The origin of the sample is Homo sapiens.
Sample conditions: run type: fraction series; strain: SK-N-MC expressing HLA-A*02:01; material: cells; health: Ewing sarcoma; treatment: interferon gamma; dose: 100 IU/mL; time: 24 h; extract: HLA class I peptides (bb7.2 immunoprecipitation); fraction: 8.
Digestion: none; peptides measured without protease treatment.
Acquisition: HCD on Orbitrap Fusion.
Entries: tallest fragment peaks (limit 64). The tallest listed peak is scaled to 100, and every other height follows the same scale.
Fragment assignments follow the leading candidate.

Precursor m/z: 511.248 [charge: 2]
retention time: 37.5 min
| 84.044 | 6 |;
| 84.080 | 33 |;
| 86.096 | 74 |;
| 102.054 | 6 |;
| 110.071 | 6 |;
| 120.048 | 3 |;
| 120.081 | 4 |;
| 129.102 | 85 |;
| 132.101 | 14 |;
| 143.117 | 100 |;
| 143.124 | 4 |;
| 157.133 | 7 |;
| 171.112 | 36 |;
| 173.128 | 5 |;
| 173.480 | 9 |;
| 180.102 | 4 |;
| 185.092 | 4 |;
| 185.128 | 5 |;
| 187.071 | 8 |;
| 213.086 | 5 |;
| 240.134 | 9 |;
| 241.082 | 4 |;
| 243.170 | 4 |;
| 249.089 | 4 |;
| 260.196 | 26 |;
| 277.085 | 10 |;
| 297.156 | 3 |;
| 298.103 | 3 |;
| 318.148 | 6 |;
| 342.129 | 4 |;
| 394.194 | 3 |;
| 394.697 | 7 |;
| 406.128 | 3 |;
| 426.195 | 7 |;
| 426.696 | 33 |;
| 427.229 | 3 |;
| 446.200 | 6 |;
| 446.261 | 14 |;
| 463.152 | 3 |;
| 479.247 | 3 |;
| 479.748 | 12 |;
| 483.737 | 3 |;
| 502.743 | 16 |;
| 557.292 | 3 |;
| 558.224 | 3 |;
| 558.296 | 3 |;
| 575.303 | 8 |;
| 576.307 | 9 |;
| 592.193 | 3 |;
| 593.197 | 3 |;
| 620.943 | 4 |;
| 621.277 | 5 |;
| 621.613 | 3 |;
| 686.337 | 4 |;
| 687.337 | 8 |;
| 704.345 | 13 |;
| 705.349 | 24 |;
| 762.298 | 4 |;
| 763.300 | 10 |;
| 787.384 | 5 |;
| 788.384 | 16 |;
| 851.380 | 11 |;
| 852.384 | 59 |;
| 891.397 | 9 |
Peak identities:
imm E-H2O	84.044
imm K-NH3	84.080
imm L/I	86.096
imm E	102.054
y1	132.101
a2	143.117
b2	171.112
int. EG	187.071
y2-NH3	243.170
int. M[Oxidation]E-CO	249.089
y2	260.196
int. M[Oxidation]E	277.085
b3	318.148
y7-CH4SO 2+	394.194
int. M[Oxidation]EE	406.128
y7 2+	426.195
y4	446.261
int. M[Oxidation]EEG	463.152
parent-CH4SO 2+	479.247
y5-H2O	557.292
b5-H2O	558.224
y5	575.303
y6-H2O	686.337
y6	704.345
b7	762.298
y7-CH4SO	787.384
y7	851.380
Putative IDs:
#1 GLM[Oxidation]EEGEKL, 99%
Modifications: oxidation on M3
Calculated monoisotopic mass: 1020.4798 Da
Matched intensity: 51%
Bond coverage: 6 of 8
Source protein: TATA element modulatory factor (TMF1, P82094)
Residues: 557-565
Species: Homo sapiens
Residues the ladder does not order: G1-L2, G6-E7